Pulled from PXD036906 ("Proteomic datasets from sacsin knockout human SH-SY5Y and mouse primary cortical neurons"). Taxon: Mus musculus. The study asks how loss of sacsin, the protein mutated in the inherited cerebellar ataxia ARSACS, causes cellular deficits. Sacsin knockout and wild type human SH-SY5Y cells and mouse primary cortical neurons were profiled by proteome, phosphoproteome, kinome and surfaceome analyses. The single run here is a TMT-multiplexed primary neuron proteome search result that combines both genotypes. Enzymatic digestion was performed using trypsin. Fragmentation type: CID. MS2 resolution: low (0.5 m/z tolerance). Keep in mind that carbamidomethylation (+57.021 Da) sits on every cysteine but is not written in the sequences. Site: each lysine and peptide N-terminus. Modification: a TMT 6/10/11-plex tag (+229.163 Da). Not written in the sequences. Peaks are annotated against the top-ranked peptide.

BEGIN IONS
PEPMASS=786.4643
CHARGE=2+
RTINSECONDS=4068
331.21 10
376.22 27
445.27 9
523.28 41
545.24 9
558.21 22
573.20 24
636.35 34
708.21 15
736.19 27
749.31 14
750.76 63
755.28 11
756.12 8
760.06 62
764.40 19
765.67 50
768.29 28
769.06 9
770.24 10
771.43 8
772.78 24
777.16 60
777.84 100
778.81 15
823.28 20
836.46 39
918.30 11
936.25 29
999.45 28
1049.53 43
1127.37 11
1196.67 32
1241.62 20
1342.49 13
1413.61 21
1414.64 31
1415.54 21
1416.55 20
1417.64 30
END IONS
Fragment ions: y1 = 376.22; y2 = 523.28; y3 = 636.35; y4 = 749.31; y5 = 836.46; y6 = 999.45; y8 = 1241.62; b1 = 331.21; b2 = 445.27; b3 = 573.20; b4 = 736.19; b5 = 823.28; b7 = 1049.53; b8 = 1196.67; a3 = 545.24; parent-H2O++ = 777.84
Candidate: TNQYSILFK [very high, 99%]
Formula: C68[13C]8H120N14[15N]2O19; Precursor error: +1.0 ppm; Share of listed intensity explained: 45%; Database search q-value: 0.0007; Source protein: Superkiller complex protein 8 (Skic8, Q9ERF3); Observed mass: 1570.914 Da